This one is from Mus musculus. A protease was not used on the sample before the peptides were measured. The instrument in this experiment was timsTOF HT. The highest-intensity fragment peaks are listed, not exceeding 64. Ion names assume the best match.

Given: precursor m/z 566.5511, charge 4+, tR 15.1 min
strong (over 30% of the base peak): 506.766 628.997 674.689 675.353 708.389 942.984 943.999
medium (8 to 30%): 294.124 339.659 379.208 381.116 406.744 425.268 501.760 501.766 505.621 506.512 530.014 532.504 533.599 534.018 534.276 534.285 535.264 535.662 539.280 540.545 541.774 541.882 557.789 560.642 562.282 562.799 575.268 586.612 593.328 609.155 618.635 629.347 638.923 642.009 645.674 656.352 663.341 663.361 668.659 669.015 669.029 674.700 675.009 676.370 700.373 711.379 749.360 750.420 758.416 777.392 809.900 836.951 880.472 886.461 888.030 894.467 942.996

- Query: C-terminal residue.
  Serine, S.

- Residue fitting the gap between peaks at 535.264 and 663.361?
  Taking the difference yields 128.097, in agreement with lysine (K), residue mass 128.095.

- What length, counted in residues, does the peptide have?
  19 amino acid residues.

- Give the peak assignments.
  [(535.264, "y4"), (663.361, "y5"), (708.389, "y11++"), (505.621, "y12+++"), (836.951, "y14++"), (894.467, "y15++"), (942.984, "y16++"), (628.997, "y16+++"), (674.689, "y17+++"), (379.208, "b3"), (339.659, "b6++"), (749.360, "b7"), (541.774, "b10++"), (534.276, "b14+++"), (656.352, "y10-NH3++"), (562.282, "p-NH3++++")]

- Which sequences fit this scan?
  IQHPDSAVSFRYKAKSWRS
Confidence in the match: 99%